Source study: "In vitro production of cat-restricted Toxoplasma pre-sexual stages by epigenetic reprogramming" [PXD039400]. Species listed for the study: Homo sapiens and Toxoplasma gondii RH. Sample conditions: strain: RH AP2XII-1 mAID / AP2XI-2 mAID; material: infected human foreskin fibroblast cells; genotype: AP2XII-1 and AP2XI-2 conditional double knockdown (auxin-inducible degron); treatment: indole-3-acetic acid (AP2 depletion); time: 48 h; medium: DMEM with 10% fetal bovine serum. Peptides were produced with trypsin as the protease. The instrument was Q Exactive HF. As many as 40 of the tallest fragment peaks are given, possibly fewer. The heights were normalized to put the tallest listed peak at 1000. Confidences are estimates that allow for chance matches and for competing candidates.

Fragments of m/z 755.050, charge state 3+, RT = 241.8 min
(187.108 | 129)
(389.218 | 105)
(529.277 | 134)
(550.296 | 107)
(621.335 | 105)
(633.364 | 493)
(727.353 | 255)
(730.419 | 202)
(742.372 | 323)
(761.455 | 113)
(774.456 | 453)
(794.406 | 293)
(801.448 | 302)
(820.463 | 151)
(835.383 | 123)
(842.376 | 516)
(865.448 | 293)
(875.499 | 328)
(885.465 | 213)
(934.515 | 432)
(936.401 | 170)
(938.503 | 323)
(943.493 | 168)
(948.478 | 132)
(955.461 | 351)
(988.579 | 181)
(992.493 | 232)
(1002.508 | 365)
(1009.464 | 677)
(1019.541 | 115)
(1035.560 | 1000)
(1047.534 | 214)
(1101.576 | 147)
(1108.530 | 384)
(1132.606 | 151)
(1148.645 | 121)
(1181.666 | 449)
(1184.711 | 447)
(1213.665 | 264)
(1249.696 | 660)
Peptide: DVYDADKELLVHAAM(ox)TALGSK
Assignment confidence: 90%
Alternative assignments: none
Mods: oxidation on M15 | Elemental formula: C98H159N25O34S | Monoisotopic mass: 2262.1202 Da | Protein: T-complex protein 1 subunit epsilon (BN1205_047080, B9PUM9) | Location: 152-172 | Taxon: Toxoplasma gondii | Precursor neutral mass: 2262.128 Da | Residues whose order the peaks leave open: D1-Y3, D4-E8, A14-K21
Peak annotations:
- 187.108: a2
- 794.406: y8
- 801.448: y9-CH4SO
- 865.448: y9
- 936.401: b8
- 938.503: y10-CH4SO
- 943.493: y18²⁺
- 1002.508: y10
- 1101.576: y11